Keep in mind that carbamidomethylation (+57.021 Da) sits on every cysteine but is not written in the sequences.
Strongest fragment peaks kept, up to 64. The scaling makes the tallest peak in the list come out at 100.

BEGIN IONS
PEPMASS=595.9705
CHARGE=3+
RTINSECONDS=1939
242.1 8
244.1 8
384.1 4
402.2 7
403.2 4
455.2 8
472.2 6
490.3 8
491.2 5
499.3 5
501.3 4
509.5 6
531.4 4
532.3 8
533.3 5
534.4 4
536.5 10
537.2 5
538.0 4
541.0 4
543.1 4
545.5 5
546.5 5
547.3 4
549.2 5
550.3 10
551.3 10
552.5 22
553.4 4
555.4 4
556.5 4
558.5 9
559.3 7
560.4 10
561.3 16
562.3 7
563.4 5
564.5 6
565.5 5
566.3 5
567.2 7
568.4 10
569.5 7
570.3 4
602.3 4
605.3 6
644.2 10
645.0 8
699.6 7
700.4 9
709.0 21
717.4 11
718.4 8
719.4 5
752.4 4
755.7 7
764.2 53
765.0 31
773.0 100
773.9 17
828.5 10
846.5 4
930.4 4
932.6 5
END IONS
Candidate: LQQESKPEQLDSVER
Probability: 0.99
Other possibilities: nothing close
Chemical formula: C74H124N22O29; Theoretical neutral mass: 1784.8905 Da; Mass error: -0.4 ppm; Share of listed intensity explained: 31%; Bond coverage: 8 of 14; Protein match: ATP-dependent Clp protease subunit (TCDM_09350, V5AQ73); Location: 290-304; Species: Trypanosoma cruzi; Precursor neutral mass: 1784.890 Da
Labelled peaks:
  773.0 y13++
  709.0 y12++
  536.5 y9++
  568.4 b5-H2O+
  644.2 y11++
  558.5 y14+++
  490.3 y4+
  242.1 b2+
  605.3 y5+
  499.3 b4+
  846.5 y7+

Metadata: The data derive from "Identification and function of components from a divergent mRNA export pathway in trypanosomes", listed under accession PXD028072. Sample from Trypanosoma cruzi Dm28c. Sample conditions: strain: Dm28c; genotype: wild type. The proteins were cleaved with trypsin. Run on LTQ Orbitrap XL ETD. Fragment masses are of low resolution, good to about 0.5 m/z.